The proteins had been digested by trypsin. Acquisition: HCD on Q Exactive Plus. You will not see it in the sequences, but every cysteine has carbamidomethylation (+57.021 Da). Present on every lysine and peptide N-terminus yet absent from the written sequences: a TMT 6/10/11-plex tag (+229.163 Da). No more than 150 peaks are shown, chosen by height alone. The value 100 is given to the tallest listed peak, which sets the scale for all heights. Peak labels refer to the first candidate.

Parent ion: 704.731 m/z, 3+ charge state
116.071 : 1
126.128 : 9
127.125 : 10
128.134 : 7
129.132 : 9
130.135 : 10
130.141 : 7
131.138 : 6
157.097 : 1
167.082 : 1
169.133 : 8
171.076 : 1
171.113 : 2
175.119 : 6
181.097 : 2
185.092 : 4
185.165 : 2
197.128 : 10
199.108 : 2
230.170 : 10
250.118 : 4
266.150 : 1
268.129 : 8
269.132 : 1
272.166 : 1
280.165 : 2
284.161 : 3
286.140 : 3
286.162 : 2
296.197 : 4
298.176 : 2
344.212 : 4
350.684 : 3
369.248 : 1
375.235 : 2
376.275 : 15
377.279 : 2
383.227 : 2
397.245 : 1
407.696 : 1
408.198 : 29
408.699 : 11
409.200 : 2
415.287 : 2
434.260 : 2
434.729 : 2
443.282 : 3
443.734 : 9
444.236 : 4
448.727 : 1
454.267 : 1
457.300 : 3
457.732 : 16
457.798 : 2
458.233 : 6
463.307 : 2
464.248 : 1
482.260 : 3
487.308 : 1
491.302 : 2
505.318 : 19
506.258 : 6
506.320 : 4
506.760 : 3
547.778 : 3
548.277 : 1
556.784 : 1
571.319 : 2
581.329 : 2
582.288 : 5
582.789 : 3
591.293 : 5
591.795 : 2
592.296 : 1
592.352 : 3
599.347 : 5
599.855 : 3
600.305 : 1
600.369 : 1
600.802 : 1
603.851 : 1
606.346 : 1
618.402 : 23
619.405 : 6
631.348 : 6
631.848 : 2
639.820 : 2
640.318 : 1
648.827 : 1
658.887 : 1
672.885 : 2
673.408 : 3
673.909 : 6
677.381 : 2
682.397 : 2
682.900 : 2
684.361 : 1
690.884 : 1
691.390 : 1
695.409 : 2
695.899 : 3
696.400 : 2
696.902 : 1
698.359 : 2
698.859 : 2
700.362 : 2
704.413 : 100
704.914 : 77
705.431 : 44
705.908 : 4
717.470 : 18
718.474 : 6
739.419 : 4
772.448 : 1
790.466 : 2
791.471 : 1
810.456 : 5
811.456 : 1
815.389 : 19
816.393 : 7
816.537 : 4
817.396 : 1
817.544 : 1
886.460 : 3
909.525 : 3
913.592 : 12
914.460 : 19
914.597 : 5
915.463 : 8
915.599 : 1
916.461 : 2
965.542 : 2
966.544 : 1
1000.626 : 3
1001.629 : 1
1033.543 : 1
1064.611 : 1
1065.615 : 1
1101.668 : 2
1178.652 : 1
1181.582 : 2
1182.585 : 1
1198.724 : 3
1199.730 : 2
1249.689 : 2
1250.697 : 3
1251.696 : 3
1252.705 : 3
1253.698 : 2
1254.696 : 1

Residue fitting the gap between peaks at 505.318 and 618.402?
A difference of 113.084 is observed; it matches leucine or isoleucine (L/I), residue mass 113.084.

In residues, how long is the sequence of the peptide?
Its length is 15 residues.

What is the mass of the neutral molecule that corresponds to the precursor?
2111.171 Da, which is the difference m/z − 1.00728 multiplied by 3.

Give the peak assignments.
y1 +K 376.28
y2 +E 505.32
y3 +I 618.40
y4 +V 717.47
y5 +V 816.54
y6 +P 913.59
y6^2 457.30
y7 +S 1000.63
y8 +T 1101.67
y9 +P 1198.72
b2 +GF 434.26
b3 +H 571.32
b3^2 286.16
b4 +E 700.36
b4^2 350.68
b5 +D 815.39
b5^2 408.20
b6 +V 914.46
b6^2 457.73
b7^2 +P 506.26
b8^2 +T 556.78
b10^2 +SP 648.83
b11^2 +V 698.36
y2-H2O 487.31
b6-H2O^2 448.73
b8-H2O^2 547.78
b9-H2O 1181.58
b9-H2O^2 591.29
b10-H2O^2 639.82
a6 886.46
internal SP-CO 157.10
internal SP-H2O 167.08
internal VP-CO 169.13
internal PT-CO 171.11
internal PT-H2O 181.10
internal SP 185.09
internal VP 197.13
internal PT 199.11
internal SPV-H2O 266.15
internal PTS-H2O 268.13
internal VPT-H2O 280.17
internal SPV 284.16
internal PTS 286.14
internal PVV 296.20
internal VPT 298.18
internal SPVV 383.23
internal PTSPV 482.26
internal PTSPVV 581.33
whole tag 230.17
tag reporter 126.13
tag reporter 127.13
tag reporter 128.13
tag reporter 129.13
tag reporter 130.14
tag reporter 130.14
tag reporter 131.14
internal PTS-H2O 13C 269.13
y1 13C 377.28
b5^2 13C 408.70
b5^2 13C2 409.20
y6^2 13C 457.80
b6^2 13C 458.23
y2 13C 506.32
b7^2 13C 506.76
b8-H2O^2 13C 548.28
b9-H2O^2 13C 591.80
b9-H2O^2 13C2 592.30
y3 13C 619.41
b10-H2O^2 13C 640.32
b11^2 13C 698.86
y4 13C 718.47
b5 13C 816.39
b5 13C2 817.40
y5 13C 817.54
y6 13C 914.60
b6 13C 915.46
y6 13C2 915.60
b6 13C2 916.46
y7 13C 1001.63
b9-H2O 13C 1182.59
y9 13C 1199.73

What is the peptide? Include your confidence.
GFHEDVPTSPVVIEK (confidence 99%)
Further peaks fit a co-eluting peptide: NVYAITQTLR, charge 2, m/z 704.41; its peaks: y1 175.12, b2 443.28, b3 606.35, b4 677.38, b5 790.47, y8 965.54, y9 1064.61